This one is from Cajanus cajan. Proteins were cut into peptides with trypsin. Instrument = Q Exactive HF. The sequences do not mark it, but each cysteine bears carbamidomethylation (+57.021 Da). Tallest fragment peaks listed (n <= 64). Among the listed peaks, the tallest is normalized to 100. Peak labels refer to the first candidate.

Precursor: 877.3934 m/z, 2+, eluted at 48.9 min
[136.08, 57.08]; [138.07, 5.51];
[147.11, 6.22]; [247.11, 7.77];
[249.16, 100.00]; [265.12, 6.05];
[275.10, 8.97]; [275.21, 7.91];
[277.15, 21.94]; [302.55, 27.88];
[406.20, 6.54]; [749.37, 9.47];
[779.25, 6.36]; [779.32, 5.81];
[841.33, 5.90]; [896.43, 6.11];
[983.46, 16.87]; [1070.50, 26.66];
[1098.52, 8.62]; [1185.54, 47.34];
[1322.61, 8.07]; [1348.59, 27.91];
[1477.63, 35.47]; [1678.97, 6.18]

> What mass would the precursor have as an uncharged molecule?
It is 1752.772 Da, since (m/z − 1.00728) × 2 gives that value.

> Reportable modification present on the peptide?
No.

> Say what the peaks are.
249.16,a2
136.08,Y immonium
1477.63,y12
1348.59,y11
1070.50,y9
277.15,b2
983.46,y8
749.37,y6
275.21,y2
406.20,b3
147.11,y1
896.43,y7

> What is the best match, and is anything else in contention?
YIEYDSSFSEEEKK
Probability correct: 0.99
Next best: none

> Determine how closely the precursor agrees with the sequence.
Error in ppm: -0.4 (calculated m/z 877.3938).

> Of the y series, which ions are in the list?
y1, y2, y6, y7, y8, y9, y11 and y12.

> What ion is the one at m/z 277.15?
m/z 277.15, ion b2, the first 2 residues (YI), charge 1+.